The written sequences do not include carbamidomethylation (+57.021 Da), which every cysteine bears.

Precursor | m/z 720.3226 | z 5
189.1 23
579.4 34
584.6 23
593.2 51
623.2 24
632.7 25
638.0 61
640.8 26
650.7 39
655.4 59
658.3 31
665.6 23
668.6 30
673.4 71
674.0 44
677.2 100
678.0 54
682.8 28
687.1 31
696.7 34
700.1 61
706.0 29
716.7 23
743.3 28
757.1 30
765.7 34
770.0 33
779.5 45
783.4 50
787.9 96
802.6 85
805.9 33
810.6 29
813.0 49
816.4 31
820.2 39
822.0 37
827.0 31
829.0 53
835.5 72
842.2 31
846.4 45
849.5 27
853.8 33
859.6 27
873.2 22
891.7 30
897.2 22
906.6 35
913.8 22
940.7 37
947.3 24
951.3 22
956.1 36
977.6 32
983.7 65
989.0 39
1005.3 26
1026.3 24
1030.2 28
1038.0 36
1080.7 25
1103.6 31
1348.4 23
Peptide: NNEHYECTHYPSHLEYMKAPDAMEKAVYLG - 0.99
PTMs: only the fixed ones | Monoisotopic mass: 3596.5799 Da | Share of listed intensity explained: 24% | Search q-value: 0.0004 | Protein: Catechol O-methyltransferase (COMT, A0A6J0UPE0) | Position in protein: 235-264 | Precursor neutral mass: 3596.577 Da | Residues whose order the peaks leave open: N1-Y5, E6-C7, T8-H9, P11-H13, L14-Y16, P20-D21, A22-M23, A26-Y28, L29-G30
Fragment matches: b19+++ = 802.6, b13++ = 835.5, b24+++ = 983.7, b9++ = 593.2, y7 = 779.5, b23+++ = 940.7, b16++ = 1038.0, b17++ = 1103.6, b5 = 658.3, y12++ = 632.7, b7 = 947.3, b25+++ = 1026.3, b10 = 1348.4, y2 = 189.1, b21+++ = 873.2

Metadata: Source species: Pogona vitticeps. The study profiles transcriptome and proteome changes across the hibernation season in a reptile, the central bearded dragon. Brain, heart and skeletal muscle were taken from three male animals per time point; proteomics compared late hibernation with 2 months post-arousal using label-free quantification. Digestion was done with trypsin. MS used: Orbitrap Fusion Lumos. MS2 resolution: low (0.5 m/z tolerance).